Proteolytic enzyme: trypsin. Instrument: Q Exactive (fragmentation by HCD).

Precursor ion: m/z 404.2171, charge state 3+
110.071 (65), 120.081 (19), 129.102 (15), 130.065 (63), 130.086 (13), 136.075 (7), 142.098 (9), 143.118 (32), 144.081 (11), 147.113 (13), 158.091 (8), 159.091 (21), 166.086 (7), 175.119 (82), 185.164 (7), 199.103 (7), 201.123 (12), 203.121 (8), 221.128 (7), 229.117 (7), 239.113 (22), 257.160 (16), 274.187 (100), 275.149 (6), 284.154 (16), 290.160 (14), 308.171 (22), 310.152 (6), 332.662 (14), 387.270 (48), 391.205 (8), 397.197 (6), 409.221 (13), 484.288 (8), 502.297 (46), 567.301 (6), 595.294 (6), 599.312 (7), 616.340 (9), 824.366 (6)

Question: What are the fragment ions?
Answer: 175.119 (y1) | 274.187 (y2) | 387.270 (y3) | 502.297 (y4) | 616.340 (y5) | 308.171 (b3) | 409.221 (b4) | 595.294 (b5) | 824.366 (b7) | 158.091 (y1-NH3) | 257.160 (y2-NH3) | 484.288 (y4-H2O) | 599.312 (y5-NH3) | 290.160 (b3-H2O) | 391.205 (b4-H2O) | 143.118 (a2) | 567.301 (a5) | 201.123 (DL-CO internal) | 229.117 (DL internal) | 239.113 (HT internal) | 110.071 (imm. H) | 159.091 (imm. W)

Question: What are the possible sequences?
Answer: GIHTWNDLVR, almost certain, 99%